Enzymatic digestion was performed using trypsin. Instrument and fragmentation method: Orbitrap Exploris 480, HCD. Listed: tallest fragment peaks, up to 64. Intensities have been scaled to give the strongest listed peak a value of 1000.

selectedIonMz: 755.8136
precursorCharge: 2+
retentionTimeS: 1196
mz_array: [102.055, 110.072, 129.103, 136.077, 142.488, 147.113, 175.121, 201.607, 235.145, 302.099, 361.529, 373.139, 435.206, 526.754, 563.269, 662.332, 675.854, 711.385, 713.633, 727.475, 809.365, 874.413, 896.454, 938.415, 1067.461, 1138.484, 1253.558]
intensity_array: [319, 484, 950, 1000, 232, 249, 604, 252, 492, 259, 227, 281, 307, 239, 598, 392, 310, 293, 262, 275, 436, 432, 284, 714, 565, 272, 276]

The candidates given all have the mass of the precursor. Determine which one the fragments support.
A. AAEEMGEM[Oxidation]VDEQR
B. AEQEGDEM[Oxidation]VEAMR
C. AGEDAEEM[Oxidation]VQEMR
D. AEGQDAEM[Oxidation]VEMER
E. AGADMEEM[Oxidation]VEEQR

C fits best. Number of matched b and y ions: 1 for A, 1 for B, 9 for C, 2 for D and 1 for E.

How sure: near certain, 99%
Peaks accounted for: 102.06 is imm. E, 175.12 is y1, 302.10 is int GED, 373.14 is b4, 435.21 is y3, 563.27 is y4, 662.33 is y5, 809.37 is y6, 874.41 is y7-CH4SO, 938.42 is y7, 1067.46 is y8, 1138.48 is y9